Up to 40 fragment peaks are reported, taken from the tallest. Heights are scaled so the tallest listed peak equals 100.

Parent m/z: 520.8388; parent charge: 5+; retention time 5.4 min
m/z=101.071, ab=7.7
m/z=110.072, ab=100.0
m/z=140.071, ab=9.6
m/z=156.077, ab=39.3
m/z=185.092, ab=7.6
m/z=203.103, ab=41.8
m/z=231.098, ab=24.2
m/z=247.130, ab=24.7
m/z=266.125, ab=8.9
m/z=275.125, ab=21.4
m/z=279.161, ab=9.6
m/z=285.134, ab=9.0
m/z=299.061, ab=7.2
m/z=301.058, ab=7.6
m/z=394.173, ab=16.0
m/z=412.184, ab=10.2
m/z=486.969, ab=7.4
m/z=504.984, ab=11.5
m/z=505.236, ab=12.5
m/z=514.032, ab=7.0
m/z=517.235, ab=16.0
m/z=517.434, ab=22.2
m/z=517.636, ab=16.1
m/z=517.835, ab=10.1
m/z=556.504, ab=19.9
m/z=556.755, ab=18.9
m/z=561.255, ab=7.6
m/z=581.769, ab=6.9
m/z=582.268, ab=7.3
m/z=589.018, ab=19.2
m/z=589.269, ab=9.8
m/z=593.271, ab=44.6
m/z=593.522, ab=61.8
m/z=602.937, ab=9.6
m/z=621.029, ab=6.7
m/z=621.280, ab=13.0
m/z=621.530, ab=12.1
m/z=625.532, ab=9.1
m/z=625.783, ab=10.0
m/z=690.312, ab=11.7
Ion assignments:
* 156.077 = y1
* 581.769 = y9^2
* 231.098 = b2
* 266.125 = y2-18
* 203.103 = a2
* 517.235 = parent-18^5
* 517.434 = parent-17^5
* 101.071 = imm(Q)
* 110.072 = imm(H)
* 517.636 = parent-17^5 iso1
* 517.835 = parent-17^5 iso2
* 582.268 = y9^2 iso1
Top candidate: TEFHQHQHQHQHTHQHTHQH
Assignment confidence: low, 60%
Alternatives: another sequence or form (low, 40%)

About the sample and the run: Organism: Homo sapiens. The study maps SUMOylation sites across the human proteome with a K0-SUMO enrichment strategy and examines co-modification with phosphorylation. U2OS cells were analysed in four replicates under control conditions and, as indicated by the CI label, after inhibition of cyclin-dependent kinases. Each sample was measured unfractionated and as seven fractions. Sample details: strain: U2OS; material: cells; extract: SUMO-modified peptides enriched; method: Q Exactive HF, fractionated; fraction: fraction 3. Fragmentation: HCD.